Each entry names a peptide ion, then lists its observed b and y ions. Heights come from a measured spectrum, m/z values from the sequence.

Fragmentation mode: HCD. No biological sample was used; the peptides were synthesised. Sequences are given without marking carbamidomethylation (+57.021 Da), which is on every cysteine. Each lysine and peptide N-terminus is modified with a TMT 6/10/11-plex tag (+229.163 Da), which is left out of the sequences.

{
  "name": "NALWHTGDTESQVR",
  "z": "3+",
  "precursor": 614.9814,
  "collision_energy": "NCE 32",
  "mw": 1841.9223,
  "mz_array": [175.119, 274.187, 344.213, 402.246, 415.250, 426.240, 476.764, 489.278, 505.274, 528.334, 562.788, 565.265, 613.312, 618.321],
  "intensity_array": [26, 3, 14, 2, 62, 8, 5, 16, 2, 100, 4, 2, 1, 5],
  "label": ["y1", "y2", "b1", "y3", "b2", "b5++", "b6++", "y4", "b7++", "b3", "b8++", "y10++", "b9++", "y5"]
}

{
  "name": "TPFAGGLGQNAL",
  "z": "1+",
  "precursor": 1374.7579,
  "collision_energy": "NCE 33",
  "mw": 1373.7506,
  "mz_array": [317.182, 331.218, 428.271, 445.241, 502.262, 575.339, 615.346, 646.376, 672.367, 703.398, 729.389, 760.419, 800.426, 873.503, 930.525, 1044.547, 1058.583, 1172.626, 1243.663],
  "intensity_array": [2, 100, 2, 1, 1, 48, 2, 64, 2, 33, 6, 52, 4, 47, 27, 46, 29, 33, 20],
  "label": ["y3", "b1", "b2", "y4", "y5", "b3", "y6", "b4", "y7", "b5", "y8", "b6", "y9", "b7", "b8", "y11", "b9", "b10", "b11"]
}

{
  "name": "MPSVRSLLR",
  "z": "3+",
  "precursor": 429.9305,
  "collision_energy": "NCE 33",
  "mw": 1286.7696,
  "mz_array": [175.119, 288.203, 361.211, 372.248, 400.736, 401.287, 444.252, 464.290, 488.319, 500.794, 545.295, 557.336, 644.364, 927.573, 1000.581],
  "intensity_array": [100, 16, 67, 4, 25, 15, 36, 76, 69, 63, 84, 64, 13, 4, 3],
  "label": ["y1", "y2", "b1", "y6++", "b5++", "y3", "b6++", "y8++", "y4", "b7++", "b3", "b8++", "b4", "y8", "b7"]
}

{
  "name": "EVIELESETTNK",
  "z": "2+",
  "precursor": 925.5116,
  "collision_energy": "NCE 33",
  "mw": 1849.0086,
  "mz_array": [359.213, 376.276, 458.281, 490.319, 571.365, 591.366, 692.414, 700.408, 813.492, 821.457, 908.489, 942.535, 1029.567, 1037.531, 1150.615, 1158.609, 1259.657, 1279.658, 1360.704, 1392.742, 1474.747, 1491.810],
  "intensity_array": [100, 39, 97, 30, 62, 24, 34, 79, 34, 14, 44, 33, 10, 27, 21, 9, 5, 22, 2, 15, 4, 7],
  "label": ["b1", "y1", "b2", "y2", "b3", "y3", "y4", "b4", "b5", "y5", "y6", "b6", "b7", "y7", "y8", "b8", "b9", "y9", "b10", "y10", "b11", "y11"]
}

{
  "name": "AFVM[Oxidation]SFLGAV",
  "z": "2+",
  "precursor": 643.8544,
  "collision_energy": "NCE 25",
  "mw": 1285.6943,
  "mz_array": [118.086, 189.123, 246.145, 359.229, 448.276, 547.344, 694.380, 781.412, 928.480, 1041.564, 1098.586, 1169.623],
  "intensity_array": [18, 22, 25, 17, 5, 17, 33, 57, 100, 52, 30, 8],
  "label": ["y1", "y2", "y3", "y4", "b2", "b3", "b4", "b5", "b6", "b7", "b8", "b9"]
}

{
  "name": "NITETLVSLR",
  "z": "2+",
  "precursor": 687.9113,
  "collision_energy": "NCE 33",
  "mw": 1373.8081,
  "mz_array": [175.119, 288.203, 344.213, 375.235, 457.297, 474.303, 558.345, 587.388, 788.435, 817.478, 901.519, 918.525, 1000.588, 1031.609, 1087.620, 1200.704],
  "intensity_array": [100, 12, 91, 17, 60, 11, 26, 9, 70, 19, 81, 81, 54, 55, 35, 19],
  "label": ["y1", "y2", "b1", "y3", "b2", "y4", "b3", "y5", "b5", "y7", "b6", "y8", "b7", "y9", "b8", "b9"]
}